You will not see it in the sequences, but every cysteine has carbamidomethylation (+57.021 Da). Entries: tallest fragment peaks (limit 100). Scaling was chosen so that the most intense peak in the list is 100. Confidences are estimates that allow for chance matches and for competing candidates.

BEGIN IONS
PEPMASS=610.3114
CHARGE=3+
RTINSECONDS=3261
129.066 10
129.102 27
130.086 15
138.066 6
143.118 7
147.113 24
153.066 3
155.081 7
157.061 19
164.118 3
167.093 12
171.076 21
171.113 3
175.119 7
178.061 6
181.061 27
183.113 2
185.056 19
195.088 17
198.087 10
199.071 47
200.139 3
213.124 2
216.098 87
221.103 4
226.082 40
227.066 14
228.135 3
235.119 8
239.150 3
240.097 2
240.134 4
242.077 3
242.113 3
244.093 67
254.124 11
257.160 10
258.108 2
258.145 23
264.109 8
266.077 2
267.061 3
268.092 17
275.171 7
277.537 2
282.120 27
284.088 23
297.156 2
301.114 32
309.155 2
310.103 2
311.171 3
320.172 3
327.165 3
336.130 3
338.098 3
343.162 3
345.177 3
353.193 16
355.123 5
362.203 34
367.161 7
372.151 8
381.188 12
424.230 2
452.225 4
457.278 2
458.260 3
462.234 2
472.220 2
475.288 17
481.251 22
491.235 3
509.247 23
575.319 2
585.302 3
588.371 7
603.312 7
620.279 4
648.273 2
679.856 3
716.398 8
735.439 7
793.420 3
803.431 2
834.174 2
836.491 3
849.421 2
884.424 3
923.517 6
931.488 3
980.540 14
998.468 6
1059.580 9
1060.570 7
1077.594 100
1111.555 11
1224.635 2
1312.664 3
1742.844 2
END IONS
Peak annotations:
129.066  int. GA
129.102  y1-H2O
130.086  y1-NH3
143.118  int. AV-CO
147.113  y1
155.081  int. PG
167.093  int. GH-CO
171.113  int. AV
195.088  int. GH
216.098  a2
226.082  b2-H2O
227.066  b2-NH3
228.135  int. GAV
235.119  int. HP
240.097  int. EGA-H2O
242.113  int. PGS
244.093  b2
257.160  y2-H2O
258.108  int. EGA
258.145  y2-NH3
264.109  int. SGH-H2O
275.171  y2
282.120  int. SGH
284.088  b3-NH3
301.114  b3
343.162  int. PGST
345.177  y3-NH3
355.123  b4-NH3
362.203  y3
372.151  b4
381.188  int. VSGH
457.278  y4-H2O
458.260  y4-NH3
475.288  y4
588.371  y5
603.312  int. PGSTFL
679.856  y13^2
735.439  y6
793.420  y16^2
836.491  y7
849.421  y17-NH3^2
923.517  y8
980.540  y9
1059.580  y10-H2O
1060.570  y10-NH3
1077.594  y10
Candidate sequences:
1) NEGAVSGHPGSTFLLSQK [confident, 99%]
Mods: none; Elemental formula: C79H125N23O27; Theoretical neutral mass: 1827.9115 Da; Precursor error: +0.5 ppm; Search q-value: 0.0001

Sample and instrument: Digestion of the proteins employed trypsin. Mass spectrometer used: Q Exactive.